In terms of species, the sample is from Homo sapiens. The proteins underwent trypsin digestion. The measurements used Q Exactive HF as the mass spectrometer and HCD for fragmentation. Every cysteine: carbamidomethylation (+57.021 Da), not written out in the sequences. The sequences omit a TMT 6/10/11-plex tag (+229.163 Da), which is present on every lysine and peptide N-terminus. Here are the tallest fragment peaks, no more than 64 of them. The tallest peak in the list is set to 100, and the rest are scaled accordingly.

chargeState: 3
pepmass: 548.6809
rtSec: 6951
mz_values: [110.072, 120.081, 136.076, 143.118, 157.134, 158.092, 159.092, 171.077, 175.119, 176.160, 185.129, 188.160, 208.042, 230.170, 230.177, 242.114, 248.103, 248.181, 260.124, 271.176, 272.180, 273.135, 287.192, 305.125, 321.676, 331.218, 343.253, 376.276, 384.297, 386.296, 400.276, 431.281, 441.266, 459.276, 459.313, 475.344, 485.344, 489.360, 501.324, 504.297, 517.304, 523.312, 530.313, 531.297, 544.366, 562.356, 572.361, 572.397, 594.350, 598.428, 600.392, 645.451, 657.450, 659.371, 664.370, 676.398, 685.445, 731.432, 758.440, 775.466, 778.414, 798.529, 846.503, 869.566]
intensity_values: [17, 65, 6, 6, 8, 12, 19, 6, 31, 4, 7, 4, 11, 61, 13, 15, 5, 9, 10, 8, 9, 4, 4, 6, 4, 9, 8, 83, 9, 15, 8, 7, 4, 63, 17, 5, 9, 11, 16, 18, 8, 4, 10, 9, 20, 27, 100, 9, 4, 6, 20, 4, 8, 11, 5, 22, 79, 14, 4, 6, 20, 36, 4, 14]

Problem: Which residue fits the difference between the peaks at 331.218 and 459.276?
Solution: The residue matching the gap of 128.058 is glutamine (Q), residue mass 128.059.

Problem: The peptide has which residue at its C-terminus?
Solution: Lysine (K)

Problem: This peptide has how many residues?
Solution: 10 residues.

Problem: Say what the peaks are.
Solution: 572.361 = b3, 376.276 = y1, 685.445 = b4, 459.276 = b2, 230.170 = cleaved tag, 798.529 = b5, 562.356 = y2, 676.398 = y3, 544.366 = a3, 159.092 = immonium W, 869.566 = b6, 659.371 = y3-NH3, 331.218 = b1, 657.450 = a4, 157.134 = int LA-CO, 185.129 = int LA, 431.281 = a2, 775.466 = y4, 758.440 = y4-NH3, 846.503 = y5, 441.266 = b2-H2O

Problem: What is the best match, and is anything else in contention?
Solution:
1) TQLILAVNWK: 99%

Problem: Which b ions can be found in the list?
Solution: b1, b2, b3, b4, b5 and b6.

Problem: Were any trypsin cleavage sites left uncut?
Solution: No.